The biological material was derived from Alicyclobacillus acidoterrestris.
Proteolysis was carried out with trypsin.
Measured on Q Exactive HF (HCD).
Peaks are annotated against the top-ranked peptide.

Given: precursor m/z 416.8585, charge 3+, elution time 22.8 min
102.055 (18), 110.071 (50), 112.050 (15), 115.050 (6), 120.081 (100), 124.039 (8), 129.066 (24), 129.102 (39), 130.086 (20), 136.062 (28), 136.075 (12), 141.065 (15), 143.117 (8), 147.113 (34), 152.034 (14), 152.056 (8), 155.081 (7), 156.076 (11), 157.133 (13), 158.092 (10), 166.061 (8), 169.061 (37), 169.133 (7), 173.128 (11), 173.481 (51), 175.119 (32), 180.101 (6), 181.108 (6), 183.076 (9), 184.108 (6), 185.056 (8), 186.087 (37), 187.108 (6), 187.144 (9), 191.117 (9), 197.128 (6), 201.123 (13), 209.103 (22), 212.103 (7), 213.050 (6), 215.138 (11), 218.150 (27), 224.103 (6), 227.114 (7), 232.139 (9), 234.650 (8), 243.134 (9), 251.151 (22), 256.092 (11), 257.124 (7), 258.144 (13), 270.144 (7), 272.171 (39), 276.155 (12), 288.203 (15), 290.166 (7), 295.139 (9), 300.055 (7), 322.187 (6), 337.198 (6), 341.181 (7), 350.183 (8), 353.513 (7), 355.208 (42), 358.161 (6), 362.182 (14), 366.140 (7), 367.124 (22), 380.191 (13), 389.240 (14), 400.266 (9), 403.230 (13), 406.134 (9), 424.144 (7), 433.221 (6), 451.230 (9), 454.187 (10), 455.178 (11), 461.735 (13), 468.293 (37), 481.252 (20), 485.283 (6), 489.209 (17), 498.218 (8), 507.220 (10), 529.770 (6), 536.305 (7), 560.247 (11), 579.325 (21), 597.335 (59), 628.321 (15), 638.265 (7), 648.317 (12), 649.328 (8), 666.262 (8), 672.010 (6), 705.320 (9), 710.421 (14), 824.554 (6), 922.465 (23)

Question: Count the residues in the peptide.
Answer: Length: 11 residues.

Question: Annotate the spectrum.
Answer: {"y1 +K": 147.113, "y2 +A": 218.150, "y3 +H": 355.208, "y4 +I": 468.293, "y4(2+)": 234.650, "y5 +E": 597.335, "y6 +I": 710.421, "b2 +GQ": 186.087, "b3 +A": 257.124, "y1-H2O": 129.102, "y1-NH3": 130.086, "y2-NH3": 201.123, "y3-H2O": 337.198, "y5-H2O": 579.325, "y5-H2O(2+)": 290.166, "b2-NH3": 169.061, "a2": 158.092, "internal-IHA": 322.187, "internal-DIE": 358.161, "internal-EIH-H2O": 362.182, "internal-EIH": 380.191, "internal-EIHA": 451.230, "imm. E": 102.055, "imm. H": 110.071}

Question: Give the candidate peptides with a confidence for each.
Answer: GQAS[+79.9663]DIEIHAK (0.99)

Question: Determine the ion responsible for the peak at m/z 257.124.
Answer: The ion at m/z 257.124 is b3, corresponding to the first 3 residues (GQA), charge 1+.

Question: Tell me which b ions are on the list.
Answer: b2 and b3.

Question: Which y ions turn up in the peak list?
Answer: y1, y2, y3, y4, y5 and y6.

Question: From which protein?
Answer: ATP-dependent Clp protease proteolytic subunit (clpP, T0BU74), residues 131 to 141.